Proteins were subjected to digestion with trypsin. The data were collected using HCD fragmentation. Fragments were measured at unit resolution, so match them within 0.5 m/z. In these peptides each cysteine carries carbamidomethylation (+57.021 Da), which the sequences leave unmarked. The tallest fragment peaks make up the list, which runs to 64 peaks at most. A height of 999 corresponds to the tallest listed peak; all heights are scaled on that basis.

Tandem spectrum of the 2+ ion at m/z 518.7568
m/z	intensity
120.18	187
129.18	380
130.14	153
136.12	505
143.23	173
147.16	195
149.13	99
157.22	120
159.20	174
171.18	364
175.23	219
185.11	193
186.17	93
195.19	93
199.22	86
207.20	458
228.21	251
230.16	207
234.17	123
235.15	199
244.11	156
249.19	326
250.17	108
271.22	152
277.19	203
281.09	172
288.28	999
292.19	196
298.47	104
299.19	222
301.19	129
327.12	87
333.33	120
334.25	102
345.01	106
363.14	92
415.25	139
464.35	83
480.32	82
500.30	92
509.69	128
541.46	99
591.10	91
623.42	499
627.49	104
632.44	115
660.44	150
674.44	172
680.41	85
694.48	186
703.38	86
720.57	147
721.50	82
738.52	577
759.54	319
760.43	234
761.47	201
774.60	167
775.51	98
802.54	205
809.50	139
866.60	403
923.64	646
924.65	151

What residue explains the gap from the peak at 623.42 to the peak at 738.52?
The residue matching the gap of 115.10 is aspartate (D), residue mass 115.03.

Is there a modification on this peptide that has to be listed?
None.

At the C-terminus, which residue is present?
It is arginine (R).

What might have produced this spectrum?
LGGADGYDIR (prob. 0.99)

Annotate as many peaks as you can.
136.12 (imm Y), 143.23 (a2), 157.22 (y1-H2O), 171.18 (b2), 175.23 (y1), 228.21 (b3), 271.22 (a4 or y2-NH3), 288.28 (y2), 299.19 (b4), 623.42 (y5), 738.52 (y6), 809.50 (y7), 866.60 (y8), 923.64 (y9), 924.65 (y9 M+1)

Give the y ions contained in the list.
y1, y2, y5, y6, y7, y8 and y9.

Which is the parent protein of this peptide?
Uncharacterized protein (DR_1748, Q9RTL2), residues 19 to 28.